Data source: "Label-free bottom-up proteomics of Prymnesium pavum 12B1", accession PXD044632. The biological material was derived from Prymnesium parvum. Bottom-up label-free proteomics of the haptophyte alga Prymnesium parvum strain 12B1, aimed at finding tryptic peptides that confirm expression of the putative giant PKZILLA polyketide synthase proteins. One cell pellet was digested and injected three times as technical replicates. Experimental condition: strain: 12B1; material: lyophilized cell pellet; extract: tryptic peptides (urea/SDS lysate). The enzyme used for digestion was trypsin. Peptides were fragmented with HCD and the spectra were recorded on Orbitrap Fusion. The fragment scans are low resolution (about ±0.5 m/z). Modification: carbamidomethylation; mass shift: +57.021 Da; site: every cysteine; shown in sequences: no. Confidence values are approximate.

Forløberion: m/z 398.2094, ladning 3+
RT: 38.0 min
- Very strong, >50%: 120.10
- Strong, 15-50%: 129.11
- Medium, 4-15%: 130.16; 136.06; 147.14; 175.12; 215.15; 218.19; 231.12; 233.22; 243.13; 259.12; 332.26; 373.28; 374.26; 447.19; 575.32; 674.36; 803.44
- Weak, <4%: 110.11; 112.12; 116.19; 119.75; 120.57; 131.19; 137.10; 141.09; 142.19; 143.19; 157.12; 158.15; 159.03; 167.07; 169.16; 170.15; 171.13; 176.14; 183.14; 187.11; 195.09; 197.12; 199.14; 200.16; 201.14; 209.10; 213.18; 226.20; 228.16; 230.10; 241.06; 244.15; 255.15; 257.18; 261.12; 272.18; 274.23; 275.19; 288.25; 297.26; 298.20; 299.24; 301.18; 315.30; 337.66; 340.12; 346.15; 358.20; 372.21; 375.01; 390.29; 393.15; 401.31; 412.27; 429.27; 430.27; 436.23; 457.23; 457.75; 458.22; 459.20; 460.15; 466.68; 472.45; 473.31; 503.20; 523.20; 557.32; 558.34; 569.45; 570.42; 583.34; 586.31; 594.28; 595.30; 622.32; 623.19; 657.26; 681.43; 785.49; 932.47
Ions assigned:
- 147.14: y1 +K
- 218.19: y2 +A
- 332.26: y3 +N
- 447.19: y4 +D
- 575.32: y5 +K
- 674.36: y6 +V
- 803.44: y7 +E
- 932.47: y8 +E
- 261.12: b2 +FL
- 129.11: y1-H2O
- 200.16: y2-H2O
- 429.27: y4-H2O
- 215.15: y4-H2O++
- 243.13: b2-H2O
- 372.21: b3-H2O
- 233.22: a2
- 120.10: Imm-F
Peptide: FLEEVKDNAK, 99%
Modified residues: none | Formula: C53H85N13O18 | Share of listed intensity explained: 53% | Bonds covered: 8 of 9 | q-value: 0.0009 | Source protein: GS catalytic domain-containing protein (AB1Y20_016737, A0AB34IBY2) | Location: 461-470 | Residues whose order the peaks leave open: F1-L2